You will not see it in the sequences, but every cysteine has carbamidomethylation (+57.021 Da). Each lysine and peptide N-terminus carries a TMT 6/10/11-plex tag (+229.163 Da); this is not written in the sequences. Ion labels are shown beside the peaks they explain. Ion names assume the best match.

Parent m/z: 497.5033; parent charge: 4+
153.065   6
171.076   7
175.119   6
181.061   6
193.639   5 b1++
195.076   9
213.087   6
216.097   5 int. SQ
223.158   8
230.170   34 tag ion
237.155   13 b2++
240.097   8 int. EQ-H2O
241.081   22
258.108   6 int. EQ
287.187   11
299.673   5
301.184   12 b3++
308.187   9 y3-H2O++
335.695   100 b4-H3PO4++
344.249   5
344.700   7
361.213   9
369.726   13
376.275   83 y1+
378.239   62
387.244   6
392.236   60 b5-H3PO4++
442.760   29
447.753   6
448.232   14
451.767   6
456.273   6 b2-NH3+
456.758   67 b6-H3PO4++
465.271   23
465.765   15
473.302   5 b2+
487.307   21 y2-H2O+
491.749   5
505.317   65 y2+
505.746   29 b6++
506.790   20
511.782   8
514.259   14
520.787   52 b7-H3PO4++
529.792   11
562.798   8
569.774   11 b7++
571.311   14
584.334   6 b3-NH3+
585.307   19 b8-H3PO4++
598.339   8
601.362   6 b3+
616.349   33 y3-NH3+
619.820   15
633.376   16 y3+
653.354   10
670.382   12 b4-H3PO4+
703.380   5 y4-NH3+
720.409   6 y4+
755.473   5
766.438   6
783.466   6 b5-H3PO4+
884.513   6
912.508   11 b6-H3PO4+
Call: RSQS(+79.97)IEQESQEK
Estimated probability: 99%
Monoisotopic mass: 1985.9825 Da; Precursor mass error: +0.8 ppm; Intensity explained: 63%; Species: Homo sapiens; Neutral mass: 1985.984 Da

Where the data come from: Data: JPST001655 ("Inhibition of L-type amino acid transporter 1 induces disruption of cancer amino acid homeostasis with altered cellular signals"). Species sampled: Homo sapiens. Sample details: material: biliary tract cancer cells; strain: KKU-100; time: 30 min; extract: Fe(III)-IMAC phosphopeptide enrichment. Enzymatic digestion was performed using trypsin. MS used: Q Exactive.